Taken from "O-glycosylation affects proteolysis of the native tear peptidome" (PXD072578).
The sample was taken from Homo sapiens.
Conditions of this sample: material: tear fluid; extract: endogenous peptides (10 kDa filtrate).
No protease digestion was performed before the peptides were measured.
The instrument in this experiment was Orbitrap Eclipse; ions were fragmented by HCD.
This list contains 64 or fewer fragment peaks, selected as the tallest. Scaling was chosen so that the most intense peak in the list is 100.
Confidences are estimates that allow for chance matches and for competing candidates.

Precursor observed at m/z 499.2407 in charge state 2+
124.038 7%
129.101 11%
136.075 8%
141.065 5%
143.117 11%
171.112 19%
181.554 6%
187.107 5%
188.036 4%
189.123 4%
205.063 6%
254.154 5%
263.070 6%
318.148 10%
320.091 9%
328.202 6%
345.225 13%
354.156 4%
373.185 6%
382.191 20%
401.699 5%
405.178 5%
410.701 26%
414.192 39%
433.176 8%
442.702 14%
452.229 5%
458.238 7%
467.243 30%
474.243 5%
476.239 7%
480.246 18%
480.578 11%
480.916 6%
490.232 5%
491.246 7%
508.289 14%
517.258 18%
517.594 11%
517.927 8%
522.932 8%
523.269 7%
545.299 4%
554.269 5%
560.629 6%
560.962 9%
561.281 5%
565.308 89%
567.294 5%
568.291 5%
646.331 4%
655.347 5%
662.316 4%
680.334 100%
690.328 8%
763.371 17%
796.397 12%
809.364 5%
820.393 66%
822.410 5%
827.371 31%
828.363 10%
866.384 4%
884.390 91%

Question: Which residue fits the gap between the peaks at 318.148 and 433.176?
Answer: With a residue mass of 115.027, aspartate (D) matches the gap of 115.028.

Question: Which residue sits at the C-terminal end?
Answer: Leucine or isoleucine, L/I.

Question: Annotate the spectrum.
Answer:
y2 +GI: 189.123
y3 +R: 345.225
y4 +Y: 508.289
y5 +G: 565.308
y6 +D: 680.334
y7 +M[Oxidation]: 827.371
y7(2+): 414.192
y8 +G: 884.390
y8(2+): 442.702
b2 +LG: 171.112
b3 +M[Oxidation]: 318.148
b4 +D: 433.176
b7 +GYR: 809.364
b7(2+): 405.178
b8 +G: 866.384
y3-NH3: 328.202
y6-H2O: 662.316
y7-CH4SO: 763.371
y7-CH4SO(2+): 382.191
y8-CH4SO: 820.393
y8-CH4SO(2+): 410.701
a2: 143.117
p-CH4SO(2+): 467.243
p-H2O(2+): 490.232
internal GM[Oxidation]: 205.063
internal M[Oxidation]D: 263.070
internal GM[Oxidation]D: 320.091
Imm-Y: 136.075

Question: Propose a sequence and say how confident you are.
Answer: LGM[Oxidation]DGYRGI (very strong, 99%)

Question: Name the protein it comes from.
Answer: Lysozyme C (LYZ, P61626), residues 33 to 41.

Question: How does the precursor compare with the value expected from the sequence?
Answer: -3.0 ppm, based on a calculated m/z of 499.2422.

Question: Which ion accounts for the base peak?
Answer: What appears at m/z 680.334 is y6, namely the last 6 residues (DGYRGI), charge 1+.

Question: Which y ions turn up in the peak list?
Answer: y2, y3, y4, y5, y6, y7 and y8.